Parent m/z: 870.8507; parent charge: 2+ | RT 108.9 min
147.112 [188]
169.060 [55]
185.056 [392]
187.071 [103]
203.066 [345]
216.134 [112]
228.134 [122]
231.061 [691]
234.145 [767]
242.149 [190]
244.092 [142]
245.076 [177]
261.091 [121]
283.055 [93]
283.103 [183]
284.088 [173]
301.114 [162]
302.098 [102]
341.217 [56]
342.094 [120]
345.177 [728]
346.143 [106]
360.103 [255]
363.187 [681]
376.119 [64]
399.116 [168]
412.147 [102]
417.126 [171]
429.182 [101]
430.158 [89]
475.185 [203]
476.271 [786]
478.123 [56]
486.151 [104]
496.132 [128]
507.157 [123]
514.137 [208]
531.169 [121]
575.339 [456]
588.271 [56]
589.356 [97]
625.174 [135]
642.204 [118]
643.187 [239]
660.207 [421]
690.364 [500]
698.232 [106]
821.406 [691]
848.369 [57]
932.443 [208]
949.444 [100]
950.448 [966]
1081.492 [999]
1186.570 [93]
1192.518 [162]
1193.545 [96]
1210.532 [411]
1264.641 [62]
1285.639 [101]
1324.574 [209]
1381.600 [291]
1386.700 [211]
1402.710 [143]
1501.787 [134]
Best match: DDEGNEMEMDVIESK
Estimated probability: 99%
Alternatives: none in contention
Mods: none | Molecular formula: C68H109N17O32S2 | Calculated monoisotopic mass: 1739.6866 Da | Precursor mass error: +0.1 ppm | Share of listed intensity explained: 82% | Cleavages seen: 13 of 14 | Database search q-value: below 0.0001 | Protein match: Uncharacterized protein (B9G79_07195, A0A1Z3N7B4) | Observed mass: 1739.687 Da | Stretches of unproven order: none
Fragment matches: 147.112 y1, 234.145 y2, 363.187 y3, 476.271 y4, 575.339 y5, 690.364 y6, 821.406 y7, 950.448 y8, 1081.492 y9, 1210.532 y10, 1324.574 y11, 1381.600 y12, 231.061 b2, 360.103 b3, 417.126 b4, 531.169 b5, 660.207 b6, 216.134 y2-18, 345.177 y3-18, 932.443 y8-18, 1192.518 y10-18, 342.094 b3-18, 399.116 b4-18, 514.137 b5-17, 642.204 b6-18, 643.187 b6-17, 203.066 a2, 169.060 EG-18 internal, 187.071 EG internal, 244.092 NE internal, 245.076 DE internal, 261.091 EM internal, 283.103 EGN-18 internal, 284.088 DEG-18 internal, 301.114 EGN internal, 302.098 DEG internal, 346.143 MDV internal, 376.119 EMD internal, 430.158 EGNE internal, 475.185 EMDV internal, 507.157 MEMD internal

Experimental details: Digestion: trypsin. Spectra were acquired by HCD fragmentation.